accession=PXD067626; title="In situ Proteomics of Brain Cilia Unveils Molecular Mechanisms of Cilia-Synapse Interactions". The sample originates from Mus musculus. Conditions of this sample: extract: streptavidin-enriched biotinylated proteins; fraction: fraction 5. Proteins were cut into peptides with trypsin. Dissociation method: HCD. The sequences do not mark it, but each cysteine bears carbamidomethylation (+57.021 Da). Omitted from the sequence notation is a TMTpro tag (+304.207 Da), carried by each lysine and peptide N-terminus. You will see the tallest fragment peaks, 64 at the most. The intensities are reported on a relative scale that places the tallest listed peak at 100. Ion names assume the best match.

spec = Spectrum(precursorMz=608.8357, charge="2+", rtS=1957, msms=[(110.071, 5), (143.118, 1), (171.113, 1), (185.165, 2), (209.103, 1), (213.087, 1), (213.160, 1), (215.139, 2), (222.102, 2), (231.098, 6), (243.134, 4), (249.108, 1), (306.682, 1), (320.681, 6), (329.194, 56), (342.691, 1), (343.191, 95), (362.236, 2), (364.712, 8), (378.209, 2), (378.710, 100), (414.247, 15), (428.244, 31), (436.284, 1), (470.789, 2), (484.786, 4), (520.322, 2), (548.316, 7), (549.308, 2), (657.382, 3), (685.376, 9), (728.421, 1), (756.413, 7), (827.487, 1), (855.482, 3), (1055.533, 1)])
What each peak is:
m/z 110.071: imm(H)
m/z 143.118: internal AV-CO
m/z 171.113: internal AV
m/z 185.165: internal VI-CO
m/z 209.103: internal HA
m/z 213.160: internal VI
m/z 215.139: internal IE-CO
m/z 231.098: y2-H2O
m/z 243.134: internal IE
m/z 249.108: y2
m/z 362.236: b1
m/z 378.710: b4^2
m/z 428.244: b5^2
m/z 484.786: b6^2
m/z 520.322: a2
m/z 548.316: b2
m/z 549.308: b7^2
m/z 657.382: a3
m/z 685.376: b3
m/z 728.421: a4
m/z 756.413: b4
m/z 827.487: a5
m/z 855.482: b5
Best match: GWHAVIET, probability 99%
PTMs: only the fixed ones
Chemical formula: C50[13C]7H86N12[15N]2O15
Mass error: -0.3 ppm
Intensity explained: 51%
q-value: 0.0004
Protein: Peroxisomal trans-2-enoyl-CoA reductase (Pecr, Q99MZ7)
Organism: Mus musculus
Precursor neutral mass: 1215.657 Da
Peptide ends: one end was not made by the enzyme